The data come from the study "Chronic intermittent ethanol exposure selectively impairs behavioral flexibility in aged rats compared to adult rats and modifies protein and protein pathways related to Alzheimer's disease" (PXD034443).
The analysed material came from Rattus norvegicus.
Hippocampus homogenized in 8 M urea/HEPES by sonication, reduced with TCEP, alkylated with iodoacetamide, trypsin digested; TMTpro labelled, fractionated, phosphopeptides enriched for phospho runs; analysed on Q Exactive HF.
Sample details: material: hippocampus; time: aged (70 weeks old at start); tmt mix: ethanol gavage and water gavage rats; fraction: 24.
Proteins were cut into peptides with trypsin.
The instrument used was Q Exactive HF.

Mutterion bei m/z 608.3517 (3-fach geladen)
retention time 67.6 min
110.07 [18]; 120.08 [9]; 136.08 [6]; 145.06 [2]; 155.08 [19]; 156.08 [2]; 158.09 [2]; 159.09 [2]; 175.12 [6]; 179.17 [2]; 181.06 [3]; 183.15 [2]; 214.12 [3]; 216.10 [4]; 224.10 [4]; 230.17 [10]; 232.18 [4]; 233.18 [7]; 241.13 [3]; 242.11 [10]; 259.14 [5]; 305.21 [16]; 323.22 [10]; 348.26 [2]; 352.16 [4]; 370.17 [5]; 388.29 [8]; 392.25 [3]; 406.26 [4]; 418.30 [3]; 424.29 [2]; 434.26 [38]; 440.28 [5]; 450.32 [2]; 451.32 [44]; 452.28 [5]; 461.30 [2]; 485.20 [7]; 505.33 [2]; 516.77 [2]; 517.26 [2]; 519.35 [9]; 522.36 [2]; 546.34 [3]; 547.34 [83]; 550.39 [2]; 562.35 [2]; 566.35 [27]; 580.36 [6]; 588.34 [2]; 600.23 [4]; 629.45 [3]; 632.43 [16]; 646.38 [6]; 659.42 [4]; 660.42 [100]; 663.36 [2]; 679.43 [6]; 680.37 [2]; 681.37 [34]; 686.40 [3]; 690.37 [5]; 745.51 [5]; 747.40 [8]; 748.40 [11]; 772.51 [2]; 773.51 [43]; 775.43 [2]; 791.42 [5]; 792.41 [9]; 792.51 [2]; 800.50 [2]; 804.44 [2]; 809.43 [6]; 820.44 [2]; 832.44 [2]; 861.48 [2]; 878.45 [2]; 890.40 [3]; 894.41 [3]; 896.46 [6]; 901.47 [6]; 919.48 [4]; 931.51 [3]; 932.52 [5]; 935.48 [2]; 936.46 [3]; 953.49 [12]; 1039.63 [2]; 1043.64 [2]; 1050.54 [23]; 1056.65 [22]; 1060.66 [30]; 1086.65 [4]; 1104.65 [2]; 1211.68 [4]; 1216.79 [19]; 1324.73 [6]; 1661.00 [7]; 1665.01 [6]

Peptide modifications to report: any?
Yes, it is modified: a TMTpro tag on the N-terminus and a TMTpro tag on K11.

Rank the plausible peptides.
[TMTpro]-ELILPGSQDDK[TMTpro] (prob. 99%)

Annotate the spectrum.
internal-GS at 145.06, internal-PG at 155.08, internal-SQ at 216.10, internal-PGS-H2O at 224.10, internal-PGS at 242.11, tag ion at 305.21, internal-PGSQ at 370.17, a1 at 406.26, b1 at 434.26, y1 at 451.32, internal-PGSQD at 485.20, y7-H2O++ at 516.77, y7-NH3++ at 517.26, a2 at 519.35, b2 at 547.34, y2 at 566.35, internal-PGSQDD at 600.23, a3 at 632.43, b3 at 660.42, y3-H2O at 663.36, y3 at 681.37, a4 at 745.51, b4 at 773.51, y4-H2O at 791.42, y4-NH3 at 792.41, y4 at 809.43, y5-H2O at 878.45, y5 at 896.46, y6-H2O at 935.48, y6-NH3 at 936.46, y6 at 953.49, y7 at 1050.54

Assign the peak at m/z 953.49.
m/z 953.49 is y6: the last 6 residues (GSQDDK), charge 1+.

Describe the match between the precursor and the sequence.
The theoretical value, m/z 608.3517, yields a relative error of 0.0 ppm.

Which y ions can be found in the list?
y1, y2, y3, y4, y5, y6 and y7.

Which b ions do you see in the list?
b1, b2, b3 and b4.